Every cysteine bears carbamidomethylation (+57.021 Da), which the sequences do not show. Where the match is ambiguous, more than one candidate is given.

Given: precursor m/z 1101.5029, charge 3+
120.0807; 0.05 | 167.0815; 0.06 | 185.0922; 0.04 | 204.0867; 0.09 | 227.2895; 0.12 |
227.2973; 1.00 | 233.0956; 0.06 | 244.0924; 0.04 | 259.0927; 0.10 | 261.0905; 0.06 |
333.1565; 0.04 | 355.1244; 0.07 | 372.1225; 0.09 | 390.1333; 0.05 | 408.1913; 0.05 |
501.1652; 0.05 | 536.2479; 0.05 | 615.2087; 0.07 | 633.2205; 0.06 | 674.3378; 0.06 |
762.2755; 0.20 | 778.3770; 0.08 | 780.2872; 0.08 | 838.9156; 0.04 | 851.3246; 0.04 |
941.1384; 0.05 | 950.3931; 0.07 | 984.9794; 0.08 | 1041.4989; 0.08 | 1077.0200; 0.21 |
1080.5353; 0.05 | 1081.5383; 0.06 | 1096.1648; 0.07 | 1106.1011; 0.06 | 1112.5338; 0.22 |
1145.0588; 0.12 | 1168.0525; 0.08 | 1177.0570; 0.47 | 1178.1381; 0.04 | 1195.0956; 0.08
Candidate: EMEENFAVEAANYQDTIGRLQDEIQNM[+15.9949]K
Confidence: 99%
Modified residues: oxidation on M27
Chemical formula: C138H216N38O52S2
Calculated mass: 3301.4867 Da
Intensity explained: 59%
Protein: Vimentin (VIM, P08670)
Protein positions: 346-373
Organism: Homo sapiens
Measured neutral mass: 3301.487 Da
Fragment annotation: 408.1913 = y3; 536.2479 = y4; 778.3770 = y6; 674.3378 = y11++; 838.9156 = y14++; 1041.4989 = y17++; 1077.0200 = y18++; 1112.5338 = y19++; 1177.0570 = y20++; 261.0905 = b2; 390.1333 = b3; 633.2205 = b5; 780.2872 = b6; 851.3246 = b7; 950.3931 = b8; 1080.5353 = y19-CH4SO++; 1145.0588 = y20-CH4SO++; 1168.0525 = y20-H2O++; 372.1225 = b3-H2O; 501.1652 = b4-H2O; 615.2087 = b5-H2O; 762.2755 = b6-H2O; 233.0956 = a2; 244.0924 = int(EN); 259.0927 = int(EE); 333.1565 = int(NFA); 120.0807 = F immonium

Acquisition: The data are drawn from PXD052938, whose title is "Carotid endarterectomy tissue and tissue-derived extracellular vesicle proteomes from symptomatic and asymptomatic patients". Sample: Homo sapiens. The protease here was trypsin. The fragmentation method was HCD, and the measurements were made on Orbitrap Exploris 480.